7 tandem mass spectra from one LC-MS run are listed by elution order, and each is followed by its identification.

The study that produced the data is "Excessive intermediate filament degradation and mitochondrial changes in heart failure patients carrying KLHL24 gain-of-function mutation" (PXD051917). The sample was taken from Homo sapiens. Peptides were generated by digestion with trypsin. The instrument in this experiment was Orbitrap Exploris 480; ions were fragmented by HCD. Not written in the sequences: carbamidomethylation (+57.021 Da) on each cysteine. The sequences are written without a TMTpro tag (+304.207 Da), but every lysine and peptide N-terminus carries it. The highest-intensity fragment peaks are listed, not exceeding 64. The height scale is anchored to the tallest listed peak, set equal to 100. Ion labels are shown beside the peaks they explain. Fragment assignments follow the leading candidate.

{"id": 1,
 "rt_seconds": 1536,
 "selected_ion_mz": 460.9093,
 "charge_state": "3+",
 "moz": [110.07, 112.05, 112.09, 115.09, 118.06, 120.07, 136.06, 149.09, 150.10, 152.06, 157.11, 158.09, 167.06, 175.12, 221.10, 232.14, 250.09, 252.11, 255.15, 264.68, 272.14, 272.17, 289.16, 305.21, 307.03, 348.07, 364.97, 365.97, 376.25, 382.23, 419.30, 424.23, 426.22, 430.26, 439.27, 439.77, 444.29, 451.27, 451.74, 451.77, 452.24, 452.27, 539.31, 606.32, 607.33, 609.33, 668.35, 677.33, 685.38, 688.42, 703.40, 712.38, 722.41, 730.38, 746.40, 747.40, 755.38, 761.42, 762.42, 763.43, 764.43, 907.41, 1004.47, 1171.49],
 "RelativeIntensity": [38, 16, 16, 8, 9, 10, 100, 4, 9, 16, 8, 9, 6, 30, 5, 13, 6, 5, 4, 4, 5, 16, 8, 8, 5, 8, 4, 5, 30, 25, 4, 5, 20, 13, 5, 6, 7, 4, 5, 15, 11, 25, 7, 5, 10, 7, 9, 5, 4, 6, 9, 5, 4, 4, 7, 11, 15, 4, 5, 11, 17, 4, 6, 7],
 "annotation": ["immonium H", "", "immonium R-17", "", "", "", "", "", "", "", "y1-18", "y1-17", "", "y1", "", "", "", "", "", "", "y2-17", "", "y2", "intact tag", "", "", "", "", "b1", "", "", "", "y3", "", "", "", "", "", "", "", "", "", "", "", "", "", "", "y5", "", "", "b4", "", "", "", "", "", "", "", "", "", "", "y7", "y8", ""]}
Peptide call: APTENHHNR picked at isotope +1
Confidence in the match: firm
Could also be: n/a
Cleavages seen: 6 of 8
Precursor neutral mass: 1379.706 Da (M+1 peak)

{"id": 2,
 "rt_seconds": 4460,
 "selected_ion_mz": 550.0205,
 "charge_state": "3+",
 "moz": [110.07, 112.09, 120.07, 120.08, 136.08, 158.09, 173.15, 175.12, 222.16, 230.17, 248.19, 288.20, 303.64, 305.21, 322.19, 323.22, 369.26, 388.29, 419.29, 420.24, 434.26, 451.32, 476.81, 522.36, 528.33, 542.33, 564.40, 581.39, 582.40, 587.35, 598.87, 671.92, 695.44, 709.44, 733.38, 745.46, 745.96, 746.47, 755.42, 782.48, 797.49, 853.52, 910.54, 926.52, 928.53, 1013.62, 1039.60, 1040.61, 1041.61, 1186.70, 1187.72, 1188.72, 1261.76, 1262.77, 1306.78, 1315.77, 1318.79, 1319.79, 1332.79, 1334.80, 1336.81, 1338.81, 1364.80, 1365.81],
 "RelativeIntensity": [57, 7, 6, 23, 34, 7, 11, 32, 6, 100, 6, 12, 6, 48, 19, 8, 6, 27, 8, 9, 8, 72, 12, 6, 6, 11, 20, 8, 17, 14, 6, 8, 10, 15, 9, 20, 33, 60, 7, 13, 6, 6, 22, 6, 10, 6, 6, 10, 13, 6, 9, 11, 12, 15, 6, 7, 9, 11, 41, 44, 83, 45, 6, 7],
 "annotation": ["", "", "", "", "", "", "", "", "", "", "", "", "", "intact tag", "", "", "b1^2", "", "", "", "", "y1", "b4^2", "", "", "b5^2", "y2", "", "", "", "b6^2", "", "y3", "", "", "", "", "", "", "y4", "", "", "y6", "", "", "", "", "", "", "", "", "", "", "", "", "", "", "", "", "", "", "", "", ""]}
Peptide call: KGASMLK picked at isotope +1
Confidence in the match: firm
Could also be: n/a
Cleavages seen: 5 of 6
Precursor neutral mass: 1647.040 Da (M+1 peak)

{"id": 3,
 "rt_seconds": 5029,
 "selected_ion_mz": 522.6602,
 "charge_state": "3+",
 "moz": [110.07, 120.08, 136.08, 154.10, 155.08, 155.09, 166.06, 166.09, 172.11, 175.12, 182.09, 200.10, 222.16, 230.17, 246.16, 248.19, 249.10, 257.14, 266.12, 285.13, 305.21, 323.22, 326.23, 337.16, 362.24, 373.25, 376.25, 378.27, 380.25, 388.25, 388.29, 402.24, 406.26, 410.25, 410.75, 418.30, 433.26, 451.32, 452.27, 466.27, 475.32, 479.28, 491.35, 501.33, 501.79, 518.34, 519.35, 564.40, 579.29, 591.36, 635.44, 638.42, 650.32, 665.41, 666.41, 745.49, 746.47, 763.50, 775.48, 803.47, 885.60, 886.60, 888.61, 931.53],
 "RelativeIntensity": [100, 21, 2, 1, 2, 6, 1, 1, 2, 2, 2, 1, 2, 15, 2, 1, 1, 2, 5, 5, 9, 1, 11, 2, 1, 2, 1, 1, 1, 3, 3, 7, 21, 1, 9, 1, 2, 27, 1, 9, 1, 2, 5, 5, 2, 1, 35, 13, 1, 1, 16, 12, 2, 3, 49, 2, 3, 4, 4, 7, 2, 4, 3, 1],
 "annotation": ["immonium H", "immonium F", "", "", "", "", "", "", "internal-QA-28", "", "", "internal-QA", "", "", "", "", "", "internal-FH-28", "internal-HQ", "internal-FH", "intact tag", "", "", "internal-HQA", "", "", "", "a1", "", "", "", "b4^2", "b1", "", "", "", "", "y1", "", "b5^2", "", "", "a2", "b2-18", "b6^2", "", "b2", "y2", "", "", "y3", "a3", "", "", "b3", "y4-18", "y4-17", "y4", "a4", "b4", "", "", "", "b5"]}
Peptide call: TIFHQALK
Confidence in the match: firm
Could also be: n/a
Error: +0.1 ppm
Cleavages seen: 7 of 7
Precursor neutral mass: 1564.959 Da
Cleavage: one end was not made by the enzyme

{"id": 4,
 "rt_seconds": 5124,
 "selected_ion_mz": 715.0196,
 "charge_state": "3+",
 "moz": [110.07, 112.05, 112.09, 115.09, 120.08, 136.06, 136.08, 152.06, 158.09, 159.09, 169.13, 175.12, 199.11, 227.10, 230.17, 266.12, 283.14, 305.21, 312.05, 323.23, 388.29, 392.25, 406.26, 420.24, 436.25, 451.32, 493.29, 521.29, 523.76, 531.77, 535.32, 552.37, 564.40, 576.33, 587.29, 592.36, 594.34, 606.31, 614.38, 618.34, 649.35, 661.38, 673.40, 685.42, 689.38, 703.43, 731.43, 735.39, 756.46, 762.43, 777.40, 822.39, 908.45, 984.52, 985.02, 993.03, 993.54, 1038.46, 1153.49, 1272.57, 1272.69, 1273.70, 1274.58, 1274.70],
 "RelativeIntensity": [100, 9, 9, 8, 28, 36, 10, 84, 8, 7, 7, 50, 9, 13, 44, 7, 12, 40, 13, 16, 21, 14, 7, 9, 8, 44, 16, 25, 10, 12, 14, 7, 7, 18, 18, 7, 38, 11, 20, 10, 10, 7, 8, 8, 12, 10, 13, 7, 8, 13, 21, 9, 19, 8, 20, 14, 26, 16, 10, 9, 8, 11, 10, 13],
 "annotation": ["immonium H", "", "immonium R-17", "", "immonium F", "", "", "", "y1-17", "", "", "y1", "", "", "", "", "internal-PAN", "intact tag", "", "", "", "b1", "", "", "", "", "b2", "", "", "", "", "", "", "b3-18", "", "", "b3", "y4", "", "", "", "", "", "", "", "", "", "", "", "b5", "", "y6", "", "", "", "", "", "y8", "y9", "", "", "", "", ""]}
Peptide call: STTPANLDSESEHFFR picked at isotope +1
Confidence in the match: firm
Could also be: n/a
Cleavages seen: 9 of 15
Precursor neutral mass: 2142.037 Da (M+1 peak)

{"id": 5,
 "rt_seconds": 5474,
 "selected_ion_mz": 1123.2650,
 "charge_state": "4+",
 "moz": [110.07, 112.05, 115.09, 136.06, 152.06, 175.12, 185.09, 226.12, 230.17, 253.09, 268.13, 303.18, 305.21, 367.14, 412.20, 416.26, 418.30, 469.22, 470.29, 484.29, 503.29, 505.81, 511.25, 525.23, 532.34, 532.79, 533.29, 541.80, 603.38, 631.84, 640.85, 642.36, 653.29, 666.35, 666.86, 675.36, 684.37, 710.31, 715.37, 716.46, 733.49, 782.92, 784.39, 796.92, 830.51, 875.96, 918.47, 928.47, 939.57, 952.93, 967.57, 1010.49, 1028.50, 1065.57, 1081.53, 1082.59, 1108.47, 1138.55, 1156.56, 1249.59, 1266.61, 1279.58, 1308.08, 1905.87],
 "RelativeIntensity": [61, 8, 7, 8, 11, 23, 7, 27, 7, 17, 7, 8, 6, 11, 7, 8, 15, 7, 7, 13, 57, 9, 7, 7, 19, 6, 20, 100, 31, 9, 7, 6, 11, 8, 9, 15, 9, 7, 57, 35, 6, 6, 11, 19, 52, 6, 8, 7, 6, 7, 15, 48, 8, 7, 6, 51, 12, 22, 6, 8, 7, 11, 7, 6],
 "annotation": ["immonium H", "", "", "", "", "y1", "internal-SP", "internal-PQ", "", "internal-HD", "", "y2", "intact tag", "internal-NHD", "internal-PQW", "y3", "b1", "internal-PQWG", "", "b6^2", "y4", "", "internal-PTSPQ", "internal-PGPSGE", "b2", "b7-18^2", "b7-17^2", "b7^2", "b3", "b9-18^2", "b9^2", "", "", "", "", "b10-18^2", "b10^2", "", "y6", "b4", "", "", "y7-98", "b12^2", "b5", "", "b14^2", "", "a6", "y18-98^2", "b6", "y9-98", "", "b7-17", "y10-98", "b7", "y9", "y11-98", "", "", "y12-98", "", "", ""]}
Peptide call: LNALNHDPTSPQWGPGPSGEQPMEGSHQGAPES[+79.9663]PDSLQR
Confidence in the match: firm
Could also be: n/a
Error: -1.0 ppm
Cleavages seen: 17 of 38
Precursor neutral mass: 4489.031 Da

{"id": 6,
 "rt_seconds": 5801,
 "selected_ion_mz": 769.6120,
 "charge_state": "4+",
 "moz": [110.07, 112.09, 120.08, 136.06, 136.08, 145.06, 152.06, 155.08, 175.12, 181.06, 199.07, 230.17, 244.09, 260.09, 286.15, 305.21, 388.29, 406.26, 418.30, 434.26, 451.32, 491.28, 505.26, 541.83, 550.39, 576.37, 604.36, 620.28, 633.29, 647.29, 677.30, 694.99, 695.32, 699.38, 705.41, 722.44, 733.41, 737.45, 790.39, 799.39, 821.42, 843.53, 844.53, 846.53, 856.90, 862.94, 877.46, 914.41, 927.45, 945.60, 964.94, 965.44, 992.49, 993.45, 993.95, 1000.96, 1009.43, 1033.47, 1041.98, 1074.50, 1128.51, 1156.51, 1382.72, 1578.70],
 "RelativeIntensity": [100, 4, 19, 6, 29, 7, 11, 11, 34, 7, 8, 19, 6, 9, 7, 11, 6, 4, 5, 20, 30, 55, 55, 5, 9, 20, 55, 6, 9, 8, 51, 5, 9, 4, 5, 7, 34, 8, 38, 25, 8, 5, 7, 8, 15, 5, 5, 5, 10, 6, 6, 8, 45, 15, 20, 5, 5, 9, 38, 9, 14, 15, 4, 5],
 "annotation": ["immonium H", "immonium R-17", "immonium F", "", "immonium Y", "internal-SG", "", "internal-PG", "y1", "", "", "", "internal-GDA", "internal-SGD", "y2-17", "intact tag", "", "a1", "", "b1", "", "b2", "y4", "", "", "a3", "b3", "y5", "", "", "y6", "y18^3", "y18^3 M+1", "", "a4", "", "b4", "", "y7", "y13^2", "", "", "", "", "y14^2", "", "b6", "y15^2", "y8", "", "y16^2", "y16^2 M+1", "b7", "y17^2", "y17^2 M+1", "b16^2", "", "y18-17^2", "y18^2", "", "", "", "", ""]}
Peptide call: EGIESGDPGTDDGRFYFHLGDAMQR picked at isotope +1
Confidence in the match: firm
Could also be: n/a
Cleavages seen: 18 of 24
Precursor neutral mass: 3074.419 Da (M+1 peak)

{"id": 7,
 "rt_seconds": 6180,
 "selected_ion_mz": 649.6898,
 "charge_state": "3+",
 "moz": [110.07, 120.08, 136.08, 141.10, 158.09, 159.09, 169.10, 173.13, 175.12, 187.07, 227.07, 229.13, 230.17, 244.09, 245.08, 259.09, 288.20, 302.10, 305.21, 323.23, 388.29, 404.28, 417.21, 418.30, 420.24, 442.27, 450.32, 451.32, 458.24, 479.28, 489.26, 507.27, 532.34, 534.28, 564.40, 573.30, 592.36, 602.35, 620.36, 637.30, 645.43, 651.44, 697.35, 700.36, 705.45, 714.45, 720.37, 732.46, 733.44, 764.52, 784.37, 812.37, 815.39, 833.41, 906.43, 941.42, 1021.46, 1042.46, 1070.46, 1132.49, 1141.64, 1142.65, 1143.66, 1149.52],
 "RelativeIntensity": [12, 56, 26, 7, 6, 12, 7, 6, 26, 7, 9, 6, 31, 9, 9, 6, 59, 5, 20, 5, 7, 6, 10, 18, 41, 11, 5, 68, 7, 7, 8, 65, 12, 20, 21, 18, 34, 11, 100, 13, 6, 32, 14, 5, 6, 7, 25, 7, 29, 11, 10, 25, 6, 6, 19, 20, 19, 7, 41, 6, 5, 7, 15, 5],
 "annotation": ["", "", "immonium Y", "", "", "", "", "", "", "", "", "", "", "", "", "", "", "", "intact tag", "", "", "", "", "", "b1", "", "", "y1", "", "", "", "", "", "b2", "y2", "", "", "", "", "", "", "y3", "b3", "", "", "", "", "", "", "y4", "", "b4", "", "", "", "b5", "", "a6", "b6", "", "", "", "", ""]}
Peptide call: N[+0.9840]NYDEEIISLK
Confidence in the match: firm
Could also be: n/a
Error: -0.9 ppm
Cleavages seen: 10 of 10
Precursor neutral mass: 1946.048 Da